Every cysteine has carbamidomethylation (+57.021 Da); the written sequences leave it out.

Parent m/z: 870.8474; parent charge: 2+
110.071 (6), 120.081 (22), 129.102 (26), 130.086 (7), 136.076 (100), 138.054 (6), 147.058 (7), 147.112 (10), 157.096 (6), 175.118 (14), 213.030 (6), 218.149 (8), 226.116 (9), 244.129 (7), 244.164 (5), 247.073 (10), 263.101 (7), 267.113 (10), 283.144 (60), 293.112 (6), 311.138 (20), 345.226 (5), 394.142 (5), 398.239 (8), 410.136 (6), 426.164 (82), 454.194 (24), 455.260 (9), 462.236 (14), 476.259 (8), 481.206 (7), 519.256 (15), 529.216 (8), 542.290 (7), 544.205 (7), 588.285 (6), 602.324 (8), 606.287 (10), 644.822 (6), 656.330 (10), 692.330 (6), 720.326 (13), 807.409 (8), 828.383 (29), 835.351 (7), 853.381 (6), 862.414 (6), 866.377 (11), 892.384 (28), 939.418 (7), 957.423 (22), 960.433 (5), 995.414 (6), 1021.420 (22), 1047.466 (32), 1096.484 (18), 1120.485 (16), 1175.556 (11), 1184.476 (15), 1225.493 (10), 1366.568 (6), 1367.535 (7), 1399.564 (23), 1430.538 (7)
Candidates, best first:
- YFDMYEGDNSGPM(+15.99)AK, 99%
PTMs: oxidation on M13; Formula: C75H105N17O27S2; Theoretical neutral mass: 1739.6807 Da; Backbone bonds with an ion: 12 of 14; Protein: Protein FAM3B (Fam3b, Q9D309); Position in protein: 126-140; Measured neutral mass: 1739.680 Da
Assigned peaks: Imm-Y = 136.08; b3 = 426.16; a2 = 283.14; y9-CH4SO = 828.38; y9 = 892.38; y1-H2O = 129.10; Imm-F = 120.08; y10 = 1021.42; y10-CH4SO = 957.42; b2 = 311.14; y11-CH4SO = 1120.49; y11 = 1184.48; y5 = 519.26; y4 = 462.24; y7 = 720.33; y7-CH4SO = 656.33; y6 = 606.29; y1 = 147.11; internal DM = 247.07; y5-CH4SO = 455.26; y2 = 218.15; y4-CH4SO = 398.24; y8 = 835.35; y13 = 1430.54; internal FD = 263.10; y6-CH4SO = 542.29; y1-NH3 = 130.09; internal YE = 293.11; internal DMY = 410.14; internal FDM = 394.14

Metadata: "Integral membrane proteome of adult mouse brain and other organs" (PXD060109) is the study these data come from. Sample source (organism): Mus musculus. Conditions of this sample: genotype: wild type; material: intestine; extract: integral membrane fraction (carbonate-extracted); time: adult. Digestion protease: trypsin.